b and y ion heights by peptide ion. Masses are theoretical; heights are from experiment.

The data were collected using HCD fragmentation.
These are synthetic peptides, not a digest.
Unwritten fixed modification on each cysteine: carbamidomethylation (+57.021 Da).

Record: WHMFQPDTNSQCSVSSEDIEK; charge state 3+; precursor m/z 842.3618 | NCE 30
(147.113;8) (y1)
(276.155;10) (y2)
(324.146;58) (b2)
(389.239;11) (y3)
(455.186;28) (b3)
(504.266;21) (y4)
(602.254;16) (b4)
(622.761;8) (b10++)
(633.309;9) (y5)
(720.341;31) (y6)
(730.313;96) (b5)
(807.373;100) (y7)
(906.441;41) (y8)
(942.393;19) (b7)
(993.474;64) (y9)
(1153.504;47) (y10)
(1157.483;8) (b9)

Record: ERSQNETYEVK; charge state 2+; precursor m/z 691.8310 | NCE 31
(147.113;59) (y1)
(246.181;65) (y2)
(372.667;6) (b6++)
(375.224;7) (y3)
(504.723;8) (b8++)
(569.244;15) (b9++)
(627.310;15) (y10++)
(639.335;10) (y5)
(744.327;18) (b6)
(845.375;25) (b7)
(1008.438;28) (b8)
(1137.481;100) (b9)
(1236.549;31) (b10)

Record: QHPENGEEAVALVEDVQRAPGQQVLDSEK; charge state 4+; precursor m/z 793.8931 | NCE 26
(147.113;2) (y1)
(363.187;3) (y3)
(461.188;3) (b8++)
(478.214;1) (y4)
(496.707;11) (b9++)
(546.241;12) (b10++)
(550.783;4) (y10++)
(581.760;16) (b11++)
(586.301;1) (y11++)
(591.298;3) (y5)
(633.325;2) (y17+++)
(638.302;9) (b12++)
(664.352;4) (y12++)
(671.020;1) (y18+++)
(687.836;2) (b13++)
(690.367;2) (y6)
(694.699;1) (y19+++)
(728.381;7) (y13++)
(752.357;1) (b14++)
(777.915;7) (y14++)
(794.415;100) (y22+++)
(809.871;1) (b15++)
(818.425;1) (y7)
(828.402;1) (b23+++)
(835.429;14) (y15++)
(899.950;30) (y16++)
(921.370;2) (b8)
(949.484;22) (y17++)
(992.407;9) (b9)
(1001.485;1) (b18++)
(1003.505;1) (y9)
(1006.026;13) (y18++)
(1037.003;2) (b19++)
(1041.545;11) (y19++)
(1091.079;1) (y20++)
(1091.475;5) (b10)
(1100.558;4) (y10)
(1162.512;6) (b11)
(1171.595;1) (y11)
(1275.596;3) (b12)

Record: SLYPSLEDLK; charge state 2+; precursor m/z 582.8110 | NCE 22
(147.113;1) (y1)
(201.123;42) (b2)
(260.197;6) (y2)
(352.695;1) (y6++)
(364.187;33) (b3)
(375.224;1) (y3)
(401.221;22) (y7++)
(461.239;1) (b4)
(482.753;84) (y8++)
(504.266;1) (y4)
(539.295;1) (y9++)
(617.350;1) (y5)
(661.356;1) (b6)
(704.383;4) (y6)
(790.398;1) (b7)
(801.435;100) (y7)
(905.425;1) (b8)
(964.499;27) (y8)
(1018.509;1) (b9)

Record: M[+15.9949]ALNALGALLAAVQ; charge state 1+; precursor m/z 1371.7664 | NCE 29
(219.080;7) (b2)
(332.164;17) (b3)
(388.219;1) (y4)
(446.207;16) (b4)
(501.303;1) (y5)
(517.244;62) (b5)
(630.328;45) (b6)
(687.349;20) (b7)
(758.387;84) (b8)
(871.471;100) (b9)
(984.555;57) (b10)
(1055.592;53) (b11)
(1126.629;43) (b12)
(1225.697;12) (b13)

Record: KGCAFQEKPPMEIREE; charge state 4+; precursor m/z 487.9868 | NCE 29
(148.060;36) (y1)
(186.124;2) (b2)
(273.648;5) (y4++)
(277.103;2) (y2)
(282.634;2) (b5++)
(317.157;2) (b8+++)
(338.169;2) (y5++)
(346.154;16) (b3)
(346.663;2) (b6++)
(349.508;3) (b9+++)
(381.859;1) (b10+++)
(417.191;100) (b4)
(433.204;25) (y3)
(452.216;5) (y7++)
(475.232;16) (b8++)
(500.742;76) (y8++)
(523.758;84) (b9++)
(546.288;58) (y4)
(558.281;4) (b14+++)
(564.260;28) (b5)
(564.790;16) (y9++)
(572.284;19) (b10++)
(629.311;18) (y10++)
(637.805;17) (b11++)
(675.331;77) (y5)
(692.318;5) (b6)
(693.340;17) (y11++)
(702.326;12) (b12++)
(766.874;2) (y12++)
(806.371;8) (y6)
(821.361;10) (b7)
(903.424;9) (y7)
(949.456;3) (b8)
(1000.477;28) (y8)

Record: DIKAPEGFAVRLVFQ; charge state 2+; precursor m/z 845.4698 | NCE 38
(147.076;26) (y1)
(229.118;13) (b2)
(294.145;10) (y2)
(357.213;6) (b3)
(428.250;50) (b4)
(631.848;3) (y11++)
(662.398;7) (y5)
(667.367;1) (y12++)
(761.467;4) (y6)
(832.504;11) (y7)
(979.572;7) (y8)
(1036.594;35) (y9)
(1165.636;12) (y10)
(1262.689;100) (y11)
(1333.726;26) (y12)